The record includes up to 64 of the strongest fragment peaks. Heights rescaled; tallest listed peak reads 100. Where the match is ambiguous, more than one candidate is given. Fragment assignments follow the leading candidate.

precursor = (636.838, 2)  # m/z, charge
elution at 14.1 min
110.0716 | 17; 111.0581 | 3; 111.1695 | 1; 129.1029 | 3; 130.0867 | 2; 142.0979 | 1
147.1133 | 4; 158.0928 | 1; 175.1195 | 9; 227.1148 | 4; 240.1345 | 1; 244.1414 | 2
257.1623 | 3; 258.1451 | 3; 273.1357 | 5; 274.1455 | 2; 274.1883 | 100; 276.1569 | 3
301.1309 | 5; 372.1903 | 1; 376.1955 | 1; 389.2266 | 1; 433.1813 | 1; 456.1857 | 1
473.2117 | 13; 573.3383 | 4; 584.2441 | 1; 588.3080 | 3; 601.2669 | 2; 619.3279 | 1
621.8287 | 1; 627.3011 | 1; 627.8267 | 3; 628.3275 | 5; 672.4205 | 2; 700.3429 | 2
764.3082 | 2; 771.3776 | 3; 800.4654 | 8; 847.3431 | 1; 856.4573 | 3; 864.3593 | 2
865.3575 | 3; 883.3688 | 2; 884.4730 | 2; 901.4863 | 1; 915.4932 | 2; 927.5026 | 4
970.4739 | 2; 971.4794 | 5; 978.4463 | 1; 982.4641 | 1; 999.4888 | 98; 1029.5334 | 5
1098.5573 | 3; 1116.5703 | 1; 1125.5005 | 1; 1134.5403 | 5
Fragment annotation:
y1	175.1195
y2	274.1883
y5	573.3383
y7	800.4654
y8	915.4932
y9	1029.5334
b2	244.1414
b4	473.2117
b5	601.2669
b6	700.3429
b7	771.3776
b9	999.4888
b10	1098.5573
y1-NH3	158.0928
y2-NH3	257.1623
y3-NH3	372.1903
b2-NH3	227.1148
b4-NH3	456.1857
b5-NH3	584.2441
b9-NH3	982.4641
precursor-NH3++	628.3275
Suggested sequence: SRNDQVALDVR (99%)
Molecular formula: C51H89N19O19; Theoretical neutral mass: 1271.6582 Da; Matched intensity: 73%; Cleavages seen: 8 of 10; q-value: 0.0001; Precursor neutral mass: 1271.661 Da

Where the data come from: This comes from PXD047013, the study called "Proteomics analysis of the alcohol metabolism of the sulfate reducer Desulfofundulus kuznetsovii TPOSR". Species sampled: Desulfofundulus sp. TPOSR. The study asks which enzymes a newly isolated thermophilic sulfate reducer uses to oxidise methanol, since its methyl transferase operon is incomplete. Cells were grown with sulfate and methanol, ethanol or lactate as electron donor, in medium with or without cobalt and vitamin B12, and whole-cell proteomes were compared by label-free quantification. Proteolysis was carried out with trypsin. Which instrument and fragmentation? Orbitrap Exploris 480 and HCD.